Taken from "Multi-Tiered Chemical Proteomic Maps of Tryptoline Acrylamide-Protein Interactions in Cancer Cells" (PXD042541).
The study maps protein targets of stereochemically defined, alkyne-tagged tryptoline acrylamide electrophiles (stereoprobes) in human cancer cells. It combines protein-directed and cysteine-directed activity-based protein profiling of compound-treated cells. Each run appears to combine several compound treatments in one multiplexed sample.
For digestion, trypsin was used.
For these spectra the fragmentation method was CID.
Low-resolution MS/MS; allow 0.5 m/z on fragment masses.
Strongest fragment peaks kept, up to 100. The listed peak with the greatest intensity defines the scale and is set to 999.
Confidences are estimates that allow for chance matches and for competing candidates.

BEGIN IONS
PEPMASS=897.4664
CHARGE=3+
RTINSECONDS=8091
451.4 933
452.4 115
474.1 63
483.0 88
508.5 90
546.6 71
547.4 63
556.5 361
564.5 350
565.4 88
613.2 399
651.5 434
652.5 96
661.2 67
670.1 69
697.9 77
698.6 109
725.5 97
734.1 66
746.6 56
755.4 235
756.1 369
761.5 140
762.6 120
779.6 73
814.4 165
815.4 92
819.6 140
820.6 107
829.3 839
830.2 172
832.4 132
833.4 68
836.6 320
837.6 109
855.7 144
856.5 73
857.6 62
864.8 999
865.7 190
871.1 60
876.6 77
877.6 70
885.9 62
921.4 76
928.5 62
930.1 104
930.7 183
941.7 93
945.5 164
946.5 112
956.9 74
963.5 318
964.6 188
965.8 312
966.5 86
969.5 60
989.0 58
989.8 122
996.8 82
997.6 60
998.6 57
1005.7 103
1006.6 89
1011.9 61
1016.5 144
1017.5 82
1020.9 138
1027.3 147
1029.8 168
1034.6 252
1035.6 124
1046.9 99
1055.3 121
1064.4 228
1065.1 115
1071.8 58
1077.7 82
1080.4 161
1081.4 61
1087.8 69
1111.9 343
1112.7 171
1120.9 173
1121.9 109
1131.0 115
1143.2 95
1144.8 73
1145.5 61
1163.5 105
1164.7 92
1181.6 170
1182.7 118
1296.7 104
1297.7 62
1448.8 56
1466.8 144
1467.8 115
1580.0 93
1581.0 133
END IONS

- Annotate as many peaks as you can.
  451.4 y1 +K[+304.2071], 564.5 y2 +L, 651.5 y3 +S, 779.6 y4 +Q, 836.6 y5 +G, 483.0 y6(2+) +Q, 556.5 y7(2+) +F, 613.2 y8(2+) +I, 829.3 y12(2+), 864.8 y13(2+) +A, 930.1 y14(2+) +M, 965.8 y15(2+) +A, 1029.8 y16(2+) +Q, 1080.4 y17(2+) +T, 1131.0 y18(2+) +T, 761.5 b7, 832.4 b8 +A, 963.5 b9 +M, 1034.6 b10 +A, 1181.6 b11 +F, 1296.7 b12 +D, 1466.8 b14 +GI, 734.1 b14(2+), 1580.0 b15 +I, 1064.4 b20(2+), 1120.9 b21(2+) +L, 546.6 y2-18, 819.6 y5-17, 746.6 y11-18(2+), 814.4 b8-18, 945.5 b9-18, 1016.5 b10-18, 1448.8 b14-18, 1055.3 b20-18(2+), 1020.9 b19(2+) or y16-18(2+), 1111.9 y7 or b21-18(2+), 452.4 y1+i, 565.4 y2+i, 652.5 y3+i, 815.4 b8-18+i, 833.4 b8+i, 837.6 y5+i, 964.6 b9+i, 1035.6 b10+i, 1182.7 b11+i, 1297.7 b12+i, 1467.8 b14+i

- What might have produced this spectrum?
  SVDETTQAMAFDGIIFQGQSLK[+304.2071] - 0.99

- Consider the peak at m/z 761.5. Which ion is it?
  The ion at m/z 761.5 is b7, corresponding to the first 7 residues (SVDETTQ), charge 1+.